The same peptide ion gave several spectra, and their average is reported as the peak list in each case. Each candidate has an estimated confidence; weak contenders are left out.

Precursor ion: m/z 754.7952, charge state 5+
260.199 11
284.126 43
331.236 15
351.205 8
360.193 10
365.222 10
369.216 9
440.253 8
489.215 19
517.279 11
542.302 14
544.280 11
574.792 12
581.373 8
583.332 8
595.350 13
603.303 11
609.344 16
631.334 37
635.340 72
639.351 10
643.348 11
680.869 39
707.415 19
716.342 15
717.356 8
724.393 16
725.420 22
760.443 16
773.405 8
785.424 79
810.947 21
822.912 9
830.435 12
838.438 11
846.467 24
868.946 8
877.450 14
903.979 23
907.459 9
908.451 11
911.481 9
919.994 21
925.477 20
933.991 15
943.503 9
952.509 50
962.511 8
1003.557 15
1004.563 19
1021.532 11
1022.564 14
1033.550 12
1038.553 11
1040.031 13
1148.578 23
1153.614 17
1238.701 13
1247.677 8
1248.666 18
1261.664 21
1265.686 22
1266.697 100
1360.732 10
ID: E(-18.01)LEKLENSLGGIKDMGGLPDALFVIDADHEHIAIK (0.99)
Theoretical neutral mass: 3768.9397 Da
Explained intensity: 56%
Bonds covered: 18 of 34
Stretches of unproven order: E1-L5, G10-I12, K13-G17, L22-F23, D28-I32, I34-K35
Assigned peaks:
260.199 11 y2
284.126 43 int. PDA
331.236 15 y3
351.205 8 none
360.193 10 none
365.222 10 none
369.216 9 none
440.253 8 none
489.215 19 none
517.279 11 y9(2+)
542.302 14 none
544.280 11 int. PDALF
574.792 12 y10(2+)
581.373 8 none
583.332 8 none
595.350 13 b5
603.303 11 none
609.344 16 none
631.334 37 y11(2+)
635.340 72 y17(3+)
639.351 10 none
643.348 11 int. PDALFV
680.869 39 y12(2+)
707.415 19 none
716.342 15 none
717.356 8 none
724.393 16 b6
725.420 22 none
760.443 16 none
773.405 8 none
785.424 79 none
810.947 21 y14(2+)
822.912 9 none
830.435 12 none
838.438 11 b7
846.467 24 y15(2+)
868.946 8 none
877.450 14 b17(2+)
903.979 23 y16(2+)
907.459 9 b8-18
908.451 11 b8-17
911.481 9 y26(3+)
919.994 21 none
925.477 20 b8
933.991 15 b18(2+)
943.503 9 y17-18(2+)
952.509 50 y17(2+)
962.511 8 y8
1003.557 15 none
1004.563 19 none
1021.532 11 b9-17
1022.564 14 none
1033.550 12 y9
1038.553 11 b9
1040.031 13 b20(2+)
1148.578 23 y10
1153.614 17 none
1238.701 13 none
1247.677 8 b12-18
1248.666 18 b12-17
1261.664 21 y11
1265.686 22 b12
1266.697 100 none
1360.732 10 y12

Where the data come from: The specimen is from Escherichia coli. MS/MS fragmentation: HCD.